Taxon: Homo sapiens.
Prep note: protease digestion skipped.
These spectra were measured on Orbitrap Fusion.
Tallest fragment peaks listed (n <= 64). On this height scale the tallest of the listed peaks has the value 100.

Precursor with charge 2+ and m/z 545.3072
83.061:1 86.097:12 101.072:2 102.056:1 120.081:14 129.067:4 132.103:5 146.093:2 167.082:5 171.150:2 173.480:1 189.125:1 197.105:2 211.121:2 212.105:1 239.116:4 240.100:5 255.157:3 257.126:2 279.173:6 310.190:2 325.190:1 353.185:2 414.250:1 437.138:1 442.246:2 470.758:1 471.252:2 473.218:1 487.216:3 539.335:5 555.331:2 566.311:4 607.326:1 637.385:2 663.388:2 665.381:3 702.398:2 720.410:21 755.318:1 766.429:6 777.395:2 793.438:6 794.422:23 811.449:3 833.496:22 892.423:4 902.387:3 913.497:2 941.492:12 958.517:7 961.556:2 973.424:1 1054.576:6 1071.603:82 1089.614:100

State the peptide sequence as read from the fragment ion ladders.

Precursor m/z = 545.3072, charge = 2+, neutral mass = 1088.600 Da.

Start at 19.018 (water plus a proton) and follow the y series from the C-terminus:
y1 132.103: +113.085 = L/I
y2 279.173: +147.070 = F
y 663.388: +384.215 = an unassigned stretch
y 720.410: +57.022 = G
y 833.496: +113.086 = L/I
y 961.556: +128.060 = Q
Mass difference, last y ion to MH+: 128.05 = Q

b fragments, read from the N-terminus, starting with one proton (1.007):
b2 257.126: +256.119 = perhaps Q + Q
b 811.449: +554.323 = an unassigned stretch
b 958.517: +147.068 = F
From: last b ion; to: whole peptide (MH+ - H2O); difference: 113.08 = L/I

These singly charged ions give only part of the sequence: QQLG[384.215]FL. L stands for leucine or isoleucine, which have the same mass.

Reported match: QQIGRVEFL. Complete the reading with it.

The gap of 384.215 is RVE, calculated 384.212.
Calculated mass 1088.598 Da; observed 1088.600 Da.

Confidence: 0.99
Labelled peaks:
m/z 86.097: L/I immonium
m/z 101.072: a1
m/z 102.056: E immonium
m/z 120.081: F immonium
m/z 132.103: y1
m/z 239.116: b2-H2O
m/z 240.100: b2-NH3
m/z 257.126: b2
m/z 279.173: y2
m/z 353.185: b3-NH3
m/z 442.246: int GRVE
m/z 470.758: b8-H2O++
m/z 471.252: b8-NH3++
m/z 566.311: b5-NH3
m/z 663.388: y5
m/z 665.381: b6-NH3
m/z 702.398: y6-H2O
m/z 720.410: y6
m/z 793.438: b7-H2O
m/z 794.422: b7-NH3
m/z 811.449: b7
m/z 833.496: y7
m/z 941.492: b8-NH3
m/z 958.517: b8
m/z 961.556: y8
m/z 1089.614: p